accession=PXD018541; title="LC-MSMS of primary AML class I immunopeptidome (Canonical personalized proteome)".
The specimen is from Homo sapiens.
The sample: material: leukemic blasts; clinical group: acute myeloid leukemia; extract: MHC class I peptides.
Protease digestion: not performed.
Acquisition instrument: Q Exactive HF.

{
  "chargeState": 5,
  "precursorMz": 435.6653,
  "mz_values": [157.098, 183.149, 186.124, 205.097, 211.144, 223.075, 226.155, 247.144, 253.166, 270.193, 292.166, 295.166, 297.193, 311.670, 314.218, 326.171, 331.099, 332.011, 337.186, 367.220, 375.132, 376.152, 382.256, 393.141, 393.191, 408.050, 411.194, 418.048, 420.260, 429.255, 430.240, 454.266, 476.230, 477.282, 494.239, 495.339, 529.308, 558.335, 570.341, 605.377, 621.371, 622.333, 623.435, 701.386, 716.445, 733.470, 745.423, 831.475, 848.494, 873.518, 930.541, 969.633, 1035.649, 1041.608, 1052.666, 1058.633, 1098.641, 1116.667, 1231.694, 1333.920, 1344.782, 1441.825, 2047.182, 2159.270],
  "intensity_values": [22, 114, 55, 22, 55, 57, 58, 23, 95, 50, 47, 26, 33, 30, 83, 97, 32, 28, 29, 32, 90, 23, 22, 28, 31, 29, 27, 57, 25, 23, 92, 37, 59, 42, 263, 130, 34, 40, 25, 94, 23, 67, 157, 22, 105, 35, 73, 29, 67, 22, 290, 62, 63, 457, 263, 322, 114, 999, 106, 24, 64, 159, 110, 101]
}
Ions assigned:
393.191 y3 +RAM[Oxidation]
494.239 y4 +T
622.333 y5 +K
311.670 y5 2+
1116.667 y9
1231.694 y10 +D
1344.782 y11 +L
1441.825 y12 +P
186.124 b2 +KG
314.218 b3 +K
605.377 b5 +KY
733.470 b6 +K
1058.633 b9 +PLD
430.240 y4-CH4SO
476.230 y4-H2O
558.335 y5-CH4SO
1052.666 y9-CH4SO
297.193 b3-NH3
716.445 b6-NH3
1041.608 b9-NH3
183.149 internal PL-CO
211.144 internal PL
226.155 internal KP
270.193 internal LR
292.166 internal KY
326.171 internal PLD
382.256 internal RPK
420.260 internal KKY
454.266 internal KPLD
477.282 internal GKKY
495.339 internal LRPK
Best candidate: KGKKYKPLDLRPKKTRAM[Oxidation] - 0.99
Modified residues: oxidation on M18
Formula: C97H172N30O24S
Stretches of unproven order: K1-G2, K4-Y5, L10-K13, R16-M18